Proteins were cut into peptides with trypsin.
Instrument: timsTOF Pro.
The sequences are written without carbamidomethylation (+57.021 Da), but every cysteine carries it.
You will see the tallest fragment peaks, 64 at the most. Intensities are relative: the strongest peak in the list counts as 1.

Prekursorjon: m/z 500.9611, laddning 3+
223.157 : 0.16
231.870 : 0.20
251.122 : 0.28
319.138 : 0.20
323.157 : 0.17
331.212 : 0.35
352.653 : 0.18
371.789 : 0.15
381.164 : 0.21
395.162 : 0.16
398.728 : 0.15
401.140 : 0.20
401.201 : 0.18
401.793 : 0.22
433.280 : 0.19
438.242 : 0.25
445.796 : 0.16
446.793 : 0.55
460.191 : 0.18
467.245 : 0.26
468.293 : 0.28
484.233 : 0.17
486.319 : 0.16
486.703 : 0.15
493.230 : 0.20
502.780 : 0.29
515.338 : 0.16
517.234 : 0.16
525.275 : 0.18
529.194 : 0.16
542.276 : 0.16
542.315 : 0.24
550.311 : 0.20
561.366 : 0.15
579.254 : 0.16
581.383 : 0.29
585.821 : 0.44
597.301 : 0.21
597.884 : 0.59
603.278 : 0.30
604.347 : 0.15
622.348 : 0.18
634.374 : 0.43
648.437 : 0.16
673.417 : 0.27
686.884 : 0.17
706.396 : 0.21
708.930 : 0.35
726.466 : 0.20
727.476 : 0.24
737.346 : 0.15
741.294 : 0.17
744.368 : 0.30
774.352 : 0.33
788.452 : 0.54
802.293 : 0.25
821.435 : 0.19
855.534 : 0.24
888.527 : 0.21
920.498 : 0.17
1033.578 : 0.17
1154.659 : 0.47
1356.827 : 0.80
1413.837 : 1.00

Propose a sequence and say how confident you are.
SGYFRPIVLHALK [99%]

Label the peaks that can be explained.
445.796 -> y8^2, 468.293 -> y4, 515.338 -> y9-NH3^2, 581.383 -> y5, 585.821 -> b10^2, 821.435 -> b7, 920.498 -> b8, 1033.578 -> b9, 1356.827 -> y11, 1413.837 -> y12

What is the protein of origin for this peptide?
Aerobic-type carbon monoxide dehydrogenase, large subunit CoxL (CCNA_00021, A0A0H3C4A2), residues 446 to 458.

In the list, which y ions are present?
y4, y5, y8, y11 and y12.

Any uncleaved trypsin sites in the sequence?
There are none.

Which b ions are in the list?
b7, b8, b9 and b10.